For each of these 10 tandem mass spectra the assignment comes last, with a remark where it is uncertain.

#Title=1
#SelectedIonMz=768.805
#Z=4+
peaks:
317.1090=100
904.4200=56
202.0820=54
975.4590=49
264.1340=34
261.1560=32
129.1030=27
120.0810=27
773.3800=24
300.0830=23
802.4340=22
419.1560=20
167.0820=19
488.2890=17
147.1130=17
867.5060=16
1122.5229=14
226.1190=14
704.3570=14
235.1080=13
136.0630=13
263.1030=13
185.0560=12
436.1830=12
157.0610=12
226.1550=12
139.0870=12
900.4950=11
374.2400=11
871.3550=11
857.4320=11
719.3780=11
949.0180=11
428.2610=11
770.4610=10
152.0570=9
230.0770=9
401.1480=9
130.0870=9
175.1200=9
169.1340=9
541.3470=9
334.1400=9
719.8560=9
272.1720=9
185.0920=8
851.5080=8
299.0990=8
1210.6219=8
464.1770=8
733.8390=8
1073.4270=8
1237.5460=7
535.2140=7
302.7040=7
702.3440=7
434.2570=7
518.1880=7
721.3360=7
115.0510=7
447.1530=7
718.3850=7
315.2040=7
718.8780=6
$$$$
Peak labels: none made
Ranking: none found

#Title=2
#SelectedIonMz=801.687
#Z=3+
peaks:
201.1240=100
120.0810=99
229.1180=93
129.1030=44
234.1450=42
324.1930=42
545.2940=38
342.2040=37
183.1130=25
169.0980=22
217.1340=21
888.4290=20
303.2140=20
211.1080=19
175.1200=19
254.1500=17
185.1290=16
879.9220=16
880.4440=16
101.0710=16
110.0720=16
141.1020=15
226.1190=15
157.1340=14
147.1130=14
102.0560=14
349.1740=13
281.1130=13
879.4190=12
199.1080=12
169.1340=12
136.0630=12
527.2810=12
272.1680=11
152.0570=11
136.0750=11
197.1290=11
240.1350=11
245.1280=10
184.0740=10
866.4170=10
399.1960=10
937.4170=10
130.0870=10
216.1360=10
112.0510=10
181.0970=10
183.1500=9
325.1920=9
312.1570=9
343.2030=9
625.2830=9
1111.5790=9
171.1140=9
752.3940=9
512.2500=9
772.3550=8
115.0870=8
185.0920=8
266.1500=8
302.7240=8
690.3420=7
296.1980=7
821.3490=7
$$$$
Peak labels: none made
Ranking: not identified

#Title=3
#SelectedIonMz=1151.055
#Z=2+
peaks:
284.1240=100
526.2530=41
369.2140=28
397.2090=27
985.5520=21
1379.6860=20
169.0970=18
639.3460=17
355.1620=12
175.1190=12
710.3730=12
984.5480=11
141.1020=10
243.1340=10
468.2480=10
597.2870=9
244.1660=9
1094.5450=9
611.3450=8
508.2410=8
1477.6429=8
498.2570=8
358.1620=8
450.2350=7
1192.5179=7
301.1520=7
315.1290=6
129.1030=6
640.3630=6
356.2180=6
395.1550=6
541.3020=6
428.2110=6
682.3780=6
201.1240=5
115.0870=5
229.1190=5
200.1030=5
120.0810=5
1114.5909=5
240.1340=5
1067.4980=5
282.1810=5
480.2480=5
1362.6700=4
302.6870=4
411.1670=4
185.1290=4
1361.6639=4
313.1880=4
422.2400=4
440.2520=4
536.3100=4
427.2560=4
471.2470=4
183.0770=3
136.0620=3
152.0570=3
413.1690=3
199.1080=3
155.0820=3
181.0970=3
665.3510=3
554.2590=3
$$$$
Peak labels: none made
Ranking: unknown

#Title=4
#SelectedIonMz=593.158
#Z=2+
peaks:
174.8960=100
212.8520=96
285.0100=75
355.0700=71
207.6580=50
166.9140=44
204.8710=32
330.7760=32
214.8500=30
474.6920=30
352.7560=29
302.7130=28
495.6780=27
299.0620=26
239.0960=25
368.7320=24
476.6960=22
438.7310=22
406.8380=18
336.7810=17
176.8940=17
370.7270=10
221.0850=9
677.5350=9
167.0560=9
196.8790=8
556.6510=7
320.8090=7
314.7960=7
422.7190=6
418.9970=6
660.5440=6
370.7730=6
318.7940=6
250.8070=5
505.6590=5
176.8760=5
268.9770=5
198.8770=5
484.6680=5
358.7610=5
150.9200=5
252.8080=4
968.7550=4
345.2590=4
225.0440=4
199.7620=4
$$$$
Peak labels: none made
Ranking: no peptide assigned

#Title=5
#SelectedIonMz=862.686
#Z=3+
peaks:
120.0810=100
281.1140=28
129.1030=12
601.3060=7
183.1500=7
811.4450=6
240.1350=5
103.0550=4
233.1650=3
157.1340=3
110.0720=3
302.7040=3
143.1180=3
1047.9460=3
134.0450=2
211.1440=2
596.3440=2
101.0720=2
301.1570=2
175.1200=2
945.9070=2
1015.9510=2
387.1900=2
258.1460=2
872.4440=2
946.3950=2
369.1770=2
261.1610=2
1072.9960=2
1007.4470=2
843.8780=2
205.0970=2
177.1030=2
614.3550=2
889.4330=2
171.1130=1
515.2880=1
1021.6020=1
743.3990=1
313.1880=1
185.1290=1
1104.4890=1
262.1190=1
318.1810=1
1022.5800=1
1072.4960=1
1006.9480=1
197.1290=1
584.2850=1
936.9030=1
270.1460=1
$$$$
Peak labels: none made
Ranking: no peptide assigned

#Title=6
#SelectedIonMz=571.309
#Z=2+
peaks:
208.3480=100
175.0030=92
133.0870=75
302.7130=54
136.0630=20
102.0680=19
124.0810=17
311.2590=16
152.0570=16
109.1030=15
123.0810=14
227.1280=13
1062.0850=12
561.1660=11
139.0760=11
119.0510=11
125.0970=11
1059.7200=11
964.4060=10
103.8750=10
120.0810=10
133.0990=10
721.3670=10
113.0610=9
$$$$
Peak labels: none made
Ranking: none found

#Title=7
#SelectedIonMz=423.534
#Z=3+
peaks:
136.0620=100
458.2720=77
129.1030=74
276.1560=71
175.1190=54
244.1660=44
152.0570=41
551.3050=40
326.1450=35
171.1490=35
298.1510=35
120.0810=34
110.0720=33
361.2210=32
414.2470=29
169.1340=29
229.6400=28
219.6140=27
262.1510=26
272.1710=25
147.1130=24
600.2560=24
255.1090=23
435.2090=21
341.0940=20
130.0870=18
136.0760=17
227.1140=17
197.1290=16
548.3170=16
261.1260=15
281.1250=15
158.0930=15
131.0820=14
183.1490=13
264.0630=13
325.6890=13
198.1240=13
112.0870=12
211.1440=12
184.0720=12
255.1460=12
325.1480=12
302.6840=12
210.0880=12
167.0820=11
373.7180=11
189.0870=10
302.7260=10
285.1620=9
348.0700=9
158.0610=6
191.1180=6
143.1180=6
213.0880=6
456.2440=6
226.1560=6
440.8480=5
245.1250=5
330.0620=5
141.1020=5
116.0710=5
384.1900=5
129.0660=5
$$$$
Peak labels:
175.1190  y_1
262.1510  y_2
361.2210  y_3
458.2720  y_4
229.6400  y_4 2+
158.0930  y_1-NH3
245.1250  y_2-NH3
189.0870  a_2
112.0870  imm. R-NH3
Ranking:
  SES[+79.9663]KGELPVSR 55%
  S[+79.9663]ESKGELPVSR 35%

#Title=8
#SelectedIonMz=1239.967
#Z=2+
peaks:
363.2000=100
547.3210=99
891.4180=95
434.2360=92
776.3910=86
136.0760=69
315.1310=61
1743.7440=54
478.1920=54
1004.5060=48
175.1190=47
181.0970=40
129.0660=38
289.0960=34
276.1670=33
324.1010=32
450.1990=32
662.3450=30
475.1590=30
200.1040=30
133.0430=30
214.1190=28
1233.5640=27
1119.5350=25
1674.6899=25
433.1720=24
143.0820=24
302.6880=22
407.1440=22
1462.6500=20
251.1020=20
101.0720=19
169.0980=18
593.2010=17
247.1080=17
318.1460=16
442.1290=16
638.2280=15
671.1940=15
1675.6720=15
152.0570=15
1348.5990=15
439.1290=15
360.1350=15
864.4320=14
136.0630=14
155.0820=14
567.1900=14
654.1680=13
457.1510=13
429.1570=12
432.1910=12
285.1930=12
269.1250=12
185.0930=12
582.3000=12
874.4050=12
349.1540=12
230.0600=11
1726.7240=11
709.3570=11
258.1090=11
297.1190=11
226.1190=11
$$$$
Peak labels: none made
Ranking: unidentified

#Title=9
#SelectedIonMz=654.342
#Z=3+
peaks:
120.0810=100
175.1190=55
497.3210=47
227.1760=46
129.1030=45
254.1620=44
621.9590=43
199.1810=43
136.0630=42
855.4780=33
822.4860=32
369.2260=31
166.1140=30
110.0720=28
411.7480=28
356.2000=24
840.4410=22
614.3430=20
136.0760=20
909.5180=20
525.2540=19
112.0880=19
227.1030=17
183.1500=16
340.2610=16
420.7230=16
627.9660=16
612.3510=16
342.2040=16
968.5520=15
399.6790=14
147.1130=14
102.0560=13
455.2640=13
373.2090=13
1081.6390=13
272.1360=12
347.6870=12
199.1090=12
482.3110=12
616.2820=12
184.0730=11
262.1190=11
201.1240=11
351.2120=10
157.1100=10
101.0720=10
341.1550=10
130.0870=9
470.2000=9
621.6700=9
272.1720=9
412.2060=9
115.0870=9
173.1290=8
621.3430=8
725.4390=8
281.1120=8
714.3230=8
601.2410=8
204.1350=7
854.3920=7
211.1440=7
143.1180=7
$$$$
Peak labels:
175.1190  y_1
272.1720  y_2
369.2260  y_3
497.3210  y_4
612.3510  y_5
725.4390  y_6
822.4860  y_7
411.7480  y_7 2+
909.5180  y_8
455.2640  y_8 2+
254.1620  b_2
351.2120  b_3
157.1100  y_1-H2O
614.3430  b_6-H3PO4
356.2000  b_7-H3PO4 2+
840.4410  b_8-H3PO4
420.7230  b_8-H3PO4 2+
621.3430  prec-H3PO4 3+
102.0560  imm. E
112.0880  imm. R-NH3
Ranking:
  RPPPPS[+79.9663]PEISPLDKPPR with an M+1 precursor 90%
Share of listed intensity explained: 35%

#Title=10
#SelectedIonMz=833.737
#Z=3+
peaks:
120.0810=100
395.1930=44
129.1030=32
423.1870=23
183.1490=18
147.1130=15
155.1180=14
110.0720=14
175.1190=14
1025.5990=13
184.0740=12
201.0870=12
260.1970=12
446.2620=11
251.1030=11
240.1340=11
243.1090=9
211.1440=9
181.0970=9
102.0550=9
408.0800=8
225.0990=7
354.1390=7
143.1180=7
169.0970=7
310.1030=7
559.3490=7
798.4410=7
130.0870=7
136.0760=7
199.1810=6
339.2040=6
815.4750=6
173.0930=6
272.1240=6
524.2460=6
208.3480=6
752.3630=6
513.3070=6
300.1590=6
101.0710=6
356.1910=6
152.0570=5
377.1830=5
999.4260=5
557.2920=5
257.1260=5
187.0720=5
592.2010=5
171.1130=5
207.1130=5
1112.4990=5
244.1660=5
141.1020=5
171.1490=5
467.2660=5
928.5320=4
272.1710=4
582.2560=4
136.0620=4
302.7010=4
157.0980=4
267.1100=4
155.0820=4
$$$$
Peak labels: none made
Ranking: not identified

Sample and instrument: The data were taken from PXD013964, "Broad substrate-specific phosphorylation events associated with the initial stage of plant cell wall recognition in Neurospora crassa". Sample from Neurospora crassa. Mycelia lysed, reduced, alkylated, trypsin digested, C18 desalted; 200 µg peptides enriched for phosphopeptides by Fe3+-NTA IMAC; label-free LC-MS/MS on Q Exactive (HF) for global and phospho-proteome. Digestion enzyme: trypsin.